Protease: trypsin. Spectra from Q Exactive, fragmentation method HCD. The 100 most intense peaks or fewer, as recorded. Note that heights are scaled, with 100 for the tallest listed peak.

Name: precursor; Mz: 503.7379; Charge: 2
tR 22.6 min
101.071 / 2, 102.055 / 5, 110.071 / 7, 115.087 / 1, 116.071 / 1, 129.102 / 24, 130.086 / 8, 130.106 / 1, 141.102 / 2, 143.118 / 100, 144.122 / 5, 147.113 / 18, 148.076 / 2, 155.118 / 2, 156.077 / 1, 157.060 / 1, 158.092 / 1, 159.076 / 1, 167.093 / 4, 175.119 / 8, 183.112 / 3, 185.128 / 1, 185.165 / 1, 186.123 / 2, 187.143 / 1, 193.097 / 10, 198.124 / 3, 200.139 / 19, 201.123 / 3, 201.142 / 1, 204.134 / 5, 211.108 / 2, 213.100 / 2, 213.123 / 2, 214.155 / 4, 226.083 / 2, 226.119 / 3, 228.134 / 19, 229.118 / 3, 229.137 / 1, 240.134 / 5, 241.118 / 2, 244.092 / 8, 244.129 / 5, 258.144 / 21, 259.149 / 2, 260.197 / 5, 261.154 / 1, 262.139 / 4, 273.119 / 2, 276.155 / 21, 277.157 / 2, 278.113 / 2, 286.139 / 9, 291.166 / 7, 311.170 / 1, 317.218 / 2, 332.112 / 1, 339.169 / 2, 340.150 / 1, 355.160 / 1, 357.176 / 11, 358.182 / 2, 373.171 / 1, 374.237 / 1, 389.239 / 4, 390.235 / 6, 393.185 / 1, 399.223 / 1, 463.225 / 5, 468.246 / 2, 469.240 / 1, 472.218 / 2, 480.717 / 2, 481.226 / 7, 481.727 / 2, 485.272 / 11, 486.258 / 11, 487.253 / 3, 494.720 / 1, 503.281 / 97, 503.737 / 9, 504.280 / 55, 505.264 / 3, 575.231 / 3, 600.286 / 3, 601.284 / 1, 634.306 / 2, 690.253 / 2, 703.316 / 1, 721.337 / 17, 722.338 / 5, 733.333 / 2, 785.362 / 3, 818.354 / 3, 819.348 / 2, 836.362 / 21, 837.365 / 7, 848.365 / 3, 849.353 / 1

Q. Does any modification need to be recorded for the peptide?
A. Yes, record carbamidomethylation on the N-terminus.

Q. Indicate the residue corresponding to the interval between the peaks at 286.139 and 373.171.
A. That is a gap of 87.032, so it matches serine (S) (residue mass 87.032).

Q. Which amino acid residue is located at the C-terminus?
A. That is lysine (K).

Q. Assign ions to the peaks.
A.
y1 +K 147.113
y2 +D 262.139
y3 +K 390.235
y5 +ED 634.306
y6 +S 721.337
y7 +D 836.362
b2 +(cam)-LD 286.139
b3 +S 373.171
y1-H2O 129.102
y1-NH3 130.086
y2-H2O 244.129
y4-H2O 487.253
y7-H2O 818.354
b3-H2O 355.160
a1 143.118
a2 258.144
p++ 503.737
imm. E 102.055
y1-H2O isotope 130.106
a1 isotope 144.122
a2 isotope 259.149
y6 isotope 722.338
y7 isotope 837.365

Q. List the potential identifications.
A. (cam)-LDSEDKDK, probability 90%

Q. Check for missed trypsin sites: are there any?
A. Yes, 1: after K6.

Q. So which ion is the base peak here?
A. The ion at m/z 143.118 is a1, corresponding to the first residue (L), charge 1+, minus CO.

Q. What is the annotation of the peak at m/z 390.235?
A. The ion y3 gives the peak at m/z 390.235; it corresponds to the last 3 residues (KDK), charge 1+.